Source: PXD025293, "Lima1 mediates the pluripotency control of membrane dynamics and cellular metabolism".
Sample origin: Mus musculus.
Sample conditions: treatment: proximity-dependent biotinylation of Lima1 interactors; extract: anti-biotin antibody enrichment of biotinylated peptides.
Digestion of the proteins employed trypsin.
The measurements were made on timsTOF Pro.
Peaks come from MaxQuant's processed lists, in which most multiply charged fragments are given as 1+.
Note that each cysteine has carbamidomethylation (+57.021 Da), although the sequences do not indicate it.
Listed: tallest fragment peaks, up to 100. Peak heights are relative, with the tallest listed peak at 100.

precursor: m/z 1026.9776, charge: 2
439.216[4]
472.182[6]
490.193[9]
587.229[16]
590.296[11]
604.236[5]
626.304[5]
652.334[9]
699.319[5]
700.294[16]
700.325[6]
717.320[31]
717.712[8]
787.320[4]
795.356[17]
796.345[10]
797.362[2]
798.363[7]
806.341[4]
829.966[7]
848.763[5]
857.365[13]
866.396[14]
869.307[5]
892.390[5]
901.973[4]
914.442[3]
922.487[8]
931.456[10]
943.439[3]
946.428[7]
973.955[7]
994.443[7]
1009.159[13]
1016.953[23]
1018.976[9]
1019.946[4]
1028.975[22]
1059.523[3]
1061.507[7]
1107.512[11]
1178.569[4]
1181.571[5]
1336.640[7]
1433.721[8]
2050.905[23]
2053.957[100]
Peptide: CLSENISAAIQAN(+0.98)GEM(+15.99)VTK
Chance of being right: 80%
Observed mass: 2051.941 Da
Assignments:
b6	717.320
y7	795.356
b6-17	700.294
y8	866.396
b8-18	857.365
b4	490.193
b9	946.428
y9	994.443
y13	1336.640
b4-18	472.182
b6-18	699.319
b5	604.236
b7-17	787.320
y11	1178.569
b10	1059.523